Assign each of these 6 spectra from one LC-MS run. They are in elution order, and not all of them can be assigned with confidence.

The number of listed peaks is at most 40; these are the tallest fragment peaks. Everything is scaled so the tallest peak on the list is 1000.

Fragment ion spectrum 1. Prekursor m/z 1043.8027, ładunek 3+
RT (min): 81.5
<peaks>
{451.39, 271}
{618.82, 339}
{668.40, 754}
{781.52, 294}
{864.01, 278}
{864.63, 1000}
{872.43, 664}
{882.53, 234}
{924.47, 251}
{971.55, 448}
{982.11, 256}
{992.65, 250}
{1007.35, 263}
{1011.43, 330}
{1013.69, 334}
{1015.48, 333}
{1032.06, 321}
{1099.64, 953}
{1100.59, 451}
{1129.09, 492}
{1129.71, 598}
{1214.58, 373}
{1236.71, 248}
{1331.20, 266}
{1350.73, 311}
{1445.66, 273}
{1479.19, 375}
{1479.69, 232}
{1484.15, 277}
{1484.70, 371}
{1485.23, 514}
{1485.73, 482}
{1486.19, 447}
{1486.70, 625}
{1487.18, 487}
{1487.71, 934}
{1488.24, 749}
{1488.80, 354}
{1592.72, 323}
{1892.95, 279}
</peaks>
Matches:
- (tmtpro)-YC(cam)EDVNEC(cam)AFWNHGC(cam)TLGC(cam)K(tmtpro) picked at isotope +1, probability 99%
Measured neutral mass: 3128.386 Da (M+1 peak); Order taken from the database: Y1-D4, N6-E7, C8-A9, G14-C15, G18-C19
Fragment assignments:
451.39 → y1
618.82 → y8²⁺
668.40 → y3
781.52 → y4
872.43 → b4
882.53 → y5
971.55 → b5
1015.48 → b13²⁺
1099.64 → y7
1100.59 → y7 isotope
1129.09 → y16²⁺
1214.58 → b7
1236.71 → y8
1350.73 → y9
1445.66 → b9
1592.72 → b10
1892.95 → b12

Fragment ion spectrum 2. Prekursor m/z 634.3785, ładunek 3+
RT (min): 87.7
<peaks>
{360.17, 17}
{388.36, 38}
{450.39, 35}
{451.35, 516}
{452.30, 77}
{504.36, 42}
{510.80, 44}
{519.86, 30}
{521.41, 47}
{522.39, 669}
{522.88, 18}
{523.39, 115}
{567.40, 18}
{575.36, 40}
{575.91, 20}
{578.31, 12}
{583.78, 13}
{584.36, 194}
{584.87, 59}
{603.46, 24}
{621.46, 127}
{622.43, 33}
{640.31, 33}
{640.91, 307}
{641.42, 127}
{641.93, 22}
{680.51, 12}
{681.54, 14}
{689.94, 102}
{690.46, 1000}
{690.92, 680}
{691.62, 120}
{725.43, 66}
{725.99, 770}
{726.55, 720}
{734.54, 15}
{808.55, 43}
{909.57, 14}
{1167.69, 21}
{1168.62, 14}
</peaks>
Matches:
- (tmtpro)-YVLQTEELVAK(tmtpro), probability 99%
Measured neutral mass: 1900.114 Da; Termini: one end was not made by the enzyme; Order taken from the database: Y1-V2, L3-Q4
Fragment assignments:
451.35 → y1
452.30 → y1 isotope
504.36 → y2-H2O
510.80 → b6-H2O²⁺
519.86 → b6²⁺
522.39 → y2
567.40 → b2
575.36 → b7-H2O²⁺
584.36 → b7²⁺
603.46 → y3-H2O
621.46 → y3
622.43 → y3 isotope
640.91 → b8²⁺
690.46 → b9²⁺
725.99 → b10²⁺
734.54 → y4
808.55 → b4
909.57 → b5
1167.69 → b7
1168.62 → b7 isotope

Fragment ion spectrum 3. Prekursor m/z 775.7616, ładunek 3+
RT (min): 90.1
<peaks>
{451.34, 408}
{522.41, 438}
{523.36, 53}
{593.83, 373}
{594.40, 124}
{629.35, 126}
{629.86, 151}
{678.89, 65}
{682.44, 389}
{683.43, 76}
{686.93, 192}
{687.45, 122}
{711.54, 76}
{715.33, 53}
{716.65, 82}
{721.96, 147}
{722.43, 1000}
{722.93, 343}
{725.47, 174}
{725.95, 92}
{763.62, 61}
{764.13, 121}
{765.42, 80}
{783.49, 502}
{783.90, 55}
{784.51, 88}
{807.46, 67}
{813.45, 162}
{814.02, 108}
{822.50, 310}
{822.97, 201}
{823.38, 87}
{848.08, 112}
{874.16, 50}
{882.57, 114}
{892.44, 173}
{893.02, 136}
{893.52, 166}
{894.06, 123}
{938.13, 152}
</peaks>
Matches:
- (tmtpro)-NALLQDNIADAVTC(cam)AK(tmtpro), probability 90%
From protein: Lysozyme C (LYZ, P30201); Protein's organism: Macaca mulatta; Measured neutral mass: 2324.263 Da; Termini: one end was not made by the enzyme; Order taken from the database: N1-L4, Q5-I8
Fragment assignments:
451.34 → y1
522.41 → y2
523.36 → y2 isotope
593.83 → b8²⁺
629.35 → b9²⁺
682.44 → y3
683.43 → y3 isotope
686.93 → b10²⁺
716.65 → b4
722.43 → b11²⁺
765.42 → y4-H2O
783.49 → y4
813.45 → b13-H2O²⁺
822.50 → b13²⁺
882.57 → y5
938.13 → b15²⁺

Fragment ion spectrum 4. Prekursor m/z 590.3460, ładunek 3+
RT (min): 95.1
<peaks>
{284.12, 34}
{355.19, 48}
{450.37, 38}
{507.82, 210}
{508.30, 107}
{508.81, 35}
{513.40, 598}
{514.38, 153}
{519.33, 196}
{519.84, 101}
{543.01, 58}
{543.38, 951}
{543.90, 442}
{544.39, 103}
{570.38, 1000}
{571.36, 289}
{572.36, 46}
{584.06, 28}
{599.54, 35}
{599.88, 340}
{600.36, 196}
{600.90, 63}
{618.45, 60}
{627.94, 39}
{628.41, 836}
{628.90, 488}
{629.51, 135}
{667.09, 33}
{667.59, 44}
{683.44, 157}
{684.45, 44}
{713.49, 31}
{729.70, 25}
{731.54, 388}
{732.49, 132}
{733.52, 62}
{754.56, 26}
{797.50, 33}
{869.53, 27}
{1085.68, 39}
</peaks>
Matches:
- (tmtpro)-LAELPADALGPLQR picked at isotope +1, probability 99%
Measured neutral mass: 1768.016 Da (M+1 peak); Order taken from the database: L1-E3, P5-A6, P11-Q13
Fragment assignments:
507.82 → b7²⁺
513.40 → y4
514.38 → y4 isotope
519.33 → y10²⁺
543.38 → b8²⁺
570.38 → y5
571.36 → y5 isotope
584.06 → p-H2O³⁺
599.88 → b9²⁺
618.45 → b3
628.41 → b10²⁺
667.09 → y13-H2O²⁺
683.44 → y6
684.45 → y6 isotope
713.49 → b4-H2O
731.54 → b4
732.49 → b4 isotope
754.56 → y7
797.50 → b13²⁺
869.53 → y8
1085.68 → b8

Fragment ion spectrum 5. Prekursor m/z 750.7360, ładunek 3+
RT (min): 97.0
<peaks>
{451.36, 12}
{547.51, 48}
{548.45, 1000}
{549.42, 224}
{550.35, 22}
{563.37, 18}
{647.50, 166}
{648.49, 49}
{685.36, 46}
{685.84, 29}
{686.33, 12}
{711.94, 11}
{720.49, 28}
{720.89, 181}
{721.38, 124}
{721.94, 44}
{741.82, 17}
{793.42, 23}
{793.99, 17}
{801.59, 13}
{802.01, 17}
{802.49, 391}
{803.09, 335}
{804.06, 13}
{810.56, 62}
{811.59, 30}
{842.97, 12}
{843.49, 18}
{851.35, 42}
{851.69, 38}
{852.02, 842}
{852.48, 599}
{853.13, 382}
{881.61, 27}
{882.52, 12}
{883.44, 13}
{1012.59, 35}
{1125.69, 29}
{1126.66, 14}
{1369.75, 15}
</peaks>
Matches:
- (tmtpro)-C(cam)FSALELDEAYVPK(tmtpro), probability 99%
Measured neutral mass: 2249.186 Da; Termini: one end was not made by the enzyme; Order taken from the database: C1-E6, L7-E9
Fragment assignments:
451.36 → y1
548.45 → y2
549.42 → y2 isotope
647.50 → y3
648.49 → y3 isotope
685.36 → b9²⁺
720.89 → b10²⁺
802.49 → b11²⁺
810.56 → y4
811.59 → y4 isotope
852.02 → b12²⁺
881.61 → y5
882.52 → y5 isotope
1012.59 → b6
1369.75 → b9

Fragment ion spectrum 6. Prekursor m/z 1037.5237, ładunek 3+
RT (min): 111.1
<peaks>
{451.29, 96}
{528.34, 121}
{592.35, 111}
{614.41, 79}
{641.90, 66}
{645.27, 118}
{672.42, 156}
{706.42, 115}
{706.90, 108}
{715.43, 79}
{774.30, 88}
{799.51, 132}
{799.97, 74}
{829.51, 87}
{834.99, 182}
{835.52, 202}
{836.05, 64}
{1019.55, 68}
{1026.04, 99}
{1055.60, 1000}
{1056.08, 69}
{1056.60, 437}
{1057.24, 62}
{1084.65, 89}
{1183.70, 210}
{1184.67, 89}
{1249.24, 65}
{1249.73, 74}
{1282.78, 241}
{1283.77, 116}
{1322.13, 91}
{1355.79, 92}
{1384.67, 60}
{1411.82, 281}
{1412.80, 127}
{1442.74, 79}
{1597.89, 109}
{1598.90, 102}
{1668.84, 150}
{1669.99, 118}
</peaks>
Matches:
- (tmtpro)-GFYPSDIVVEWASNGQ(deam)PENTYK(tmtpro), probability 60%
- (tmtpro)-GFYPSDIVVEWASN(deam)GQPENTYK(tmtpro), probability 30%
The fragments leave the site open.
Measured neutral mass: 3109.549 Da
Fragment assignments (top candidate):
451.29 → y1
528.34 → y6²⁺
592.35 → b8²⁺
614.41 → y2
641.90 → b9²⁺
672.42 → b3
706.42 → b10²⁺
715.43 → y3
799.51 → b11²⁺
829.51 → y4
834.99 → b12²⁺
1019.55 → b16-H2O²⁺
1055.60 → y6
1084.65 → b7
1183.70 → b8
1184.67 → y7
1249.24 → b20²⁺
1282.78 → b9
1283.77 → b9 isotope
1355.79 → y9
1411.82 → b10
1412.80 → b10 isotope
1442.74 → y10
1597.89 → b11
1598.90 → b11 isotope
1668.84 → b12
1669.99 → b12 isotope

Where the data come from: The biological material was derived from Macaca mulatta. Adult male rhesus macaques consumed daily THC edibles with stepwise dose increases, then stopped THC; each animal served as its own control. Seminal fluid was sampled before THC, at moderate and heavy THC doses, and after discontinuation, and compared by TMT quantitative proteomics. Recorded for this sample: run type: fraction series; material: seminal fluid; mixed conditions: pre-THC, moderate THC, heavy THC and post-discontinuation samples plus pooled reference. The digesting enzyme was trypsin. Measured on Orbitrap Fusion. The fragment scans are low resolution (about ±0.5 m/z).